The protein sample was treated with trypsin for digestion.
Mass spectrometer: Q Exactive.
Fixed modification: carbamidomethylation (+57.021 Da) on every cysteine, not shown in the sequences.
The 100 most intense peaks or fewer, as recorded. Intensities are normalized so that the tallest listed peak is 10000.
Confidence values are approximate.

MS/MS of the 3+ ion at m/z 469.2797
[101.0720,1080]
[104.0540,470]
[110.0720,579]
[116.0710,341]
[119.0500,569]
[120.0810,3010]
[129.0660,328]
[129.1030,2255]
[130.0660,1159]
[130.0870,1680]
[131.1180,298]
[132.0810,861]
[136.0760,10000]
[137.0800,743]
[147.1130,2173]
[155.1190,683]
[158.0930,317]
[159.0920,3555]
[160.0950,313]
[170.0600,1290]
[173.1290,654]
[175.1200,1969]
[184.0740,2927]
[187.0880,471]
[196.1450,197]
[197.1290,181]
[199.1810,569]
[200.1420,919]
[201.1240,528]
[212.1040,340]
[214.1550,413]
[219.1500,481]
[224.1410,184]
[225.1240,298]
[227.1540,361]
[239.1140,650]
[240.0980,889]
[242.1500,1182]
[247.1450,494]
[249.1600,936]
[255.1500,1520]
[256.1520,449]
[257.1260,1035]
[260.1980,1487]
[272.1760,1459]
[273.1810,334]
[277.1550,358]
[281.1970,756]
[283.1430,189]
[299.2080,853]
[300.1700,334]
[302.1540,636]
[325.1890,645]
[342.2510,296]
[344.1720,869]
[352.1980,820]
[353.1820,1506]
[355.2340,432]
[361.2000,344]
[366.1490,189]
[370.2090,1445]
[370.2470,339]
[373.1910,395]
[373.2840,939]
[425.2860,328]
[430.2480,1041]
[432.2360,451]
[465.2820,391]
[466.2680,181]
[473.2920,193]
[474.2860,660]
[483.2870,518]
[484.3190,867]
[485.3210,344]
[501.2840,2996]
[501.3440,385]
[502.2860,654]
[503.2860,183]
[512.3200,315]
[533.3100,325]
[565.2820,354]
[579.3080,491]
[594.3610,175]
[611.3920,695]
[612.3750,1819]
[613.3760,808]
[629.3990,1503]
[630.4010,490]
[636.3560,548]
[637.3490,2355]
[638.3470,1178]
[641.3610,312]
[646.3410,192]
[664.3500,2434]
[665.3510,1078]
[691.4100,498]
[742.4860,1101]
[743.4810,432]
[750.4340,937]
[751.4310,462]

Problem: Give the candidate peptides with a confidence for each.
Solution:
1. KAVMAYLQQLLK 99%

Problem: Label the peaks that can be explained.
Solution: {"101.0720": "imm Q", "104.0540": "imm M", "129.1030": "y1-H2O", "130.0870": "y1-NH3", "136.0760": "imm Y", "137.0800": "imm Y 13C", "147.1130": "y1", "200.1420": "b2", "260.1980": "y2", "281.1970": "b3-H2O", "299.2080": "b3", "302.1540": "internal AVM", "355.2340": "internal QLL", "366.1490": "internal MAY", "370.2090": "internal LQQ", "373.1910": "internal AVMA", "373.2840": "y3", "430.2480": "b4", "473.2920": "a5", "484.3190": "y4-NH3", "485.3210": "y4-NH3 13C", "501.2840": "b5", "501.3440": "y4", "502.2860": "b5 13C", "503.2860": "b5 13C2", "612.3750": "y5-NH3", "613.3760": "y5-NH3 13C", "629.3990": "y5", "630.4010": "y5 13C", "636.3560": "a6", "646.3410": "b6-H2O", "664.3500": "b6", "665.3510": "b6 13C", "742.4860": "y6"}

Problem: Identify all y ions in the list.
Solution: y1, y2, y3, y4, y5 and y6.